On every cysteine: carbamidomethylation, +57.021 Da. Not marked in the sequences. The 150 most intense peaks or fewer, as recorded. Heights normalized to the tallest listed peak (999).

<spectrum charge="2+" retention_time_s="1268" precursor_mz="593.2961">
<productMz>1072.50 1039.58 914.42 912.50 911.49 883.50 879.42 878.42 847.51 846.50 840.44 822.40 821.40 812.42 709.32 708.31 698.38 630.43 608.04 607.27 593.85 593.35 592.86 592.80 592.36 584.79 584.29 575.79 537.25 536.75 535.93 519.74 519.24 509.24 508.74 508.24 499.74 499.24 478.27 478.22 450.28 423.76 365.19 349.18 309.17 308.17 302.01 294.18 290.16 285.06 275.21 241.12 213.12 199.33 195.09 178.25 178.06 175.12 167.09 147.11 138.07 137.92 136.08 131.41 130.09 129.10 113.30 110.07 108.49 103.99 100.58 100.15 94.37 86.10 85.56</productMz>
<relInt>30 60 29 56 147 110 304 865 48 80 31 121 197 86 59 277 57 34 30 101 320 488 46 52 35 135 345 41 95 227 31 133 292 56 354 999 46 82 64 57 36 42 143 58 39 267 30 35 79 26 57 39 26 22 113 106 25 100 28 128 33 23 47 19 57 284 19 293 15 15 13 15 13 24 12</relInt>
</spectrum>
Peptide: LGHGLTEESSR
Match probability: 0.99
Next best: n/a
Chemical formula: C48H80N16O19
Theoretical neutral mass: 1184.5786 Da
Mass error: -0.8 ppm
Matched intensity: 62%
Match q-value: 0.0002
Residues the ladder does not order: none
Assignments:
- 86.10: imm(L/I)
- 110.07: imm(H)
- 167.09: internal-GH-CO
- 175.12: y1
- 195.09: internal-GH
- 308.17: b3
- 309.17: b3 M+1
- 349.18: y3
- 365.19: b4
- 450.28: a5
- 478.22: y4
- 478.27: b5
- 499.24: y9-H2O++
- 499.74: y9-H2O++ M+1
- 508.24: y9++
- 508.74: y9++ M+1
- 509.24: y9++ M+2
- 536.75: y10++
- 537.25: y10++ M+1
- 584.29: prec-H2O++
- 584.79: prec-H2O++ M+1
- 607.27: y5
- 708.31: y6
- 709.32: y6 M+1
- 821.40: y7
- 822.40: y7 M+1
- 878.42: y8
- 879.42: y8 M+1
- 1072.50: y10

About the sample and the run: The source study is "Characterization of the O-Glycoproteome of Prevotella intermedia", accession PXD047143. Species: Prevotella intermedia ATCC 25611 = DSM 20706. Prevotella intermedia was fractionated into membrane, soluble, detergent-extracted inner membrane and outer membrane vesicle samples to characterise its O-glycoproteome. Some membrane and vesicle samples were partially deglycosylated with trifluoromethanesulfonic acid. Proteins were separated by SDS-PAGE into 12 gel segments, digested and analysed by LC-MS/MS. Conditions of this sample: strain: ATCC 25611. For digestion, trypsin was used. Note that the instrument was Orbitrap Fusion Lumos.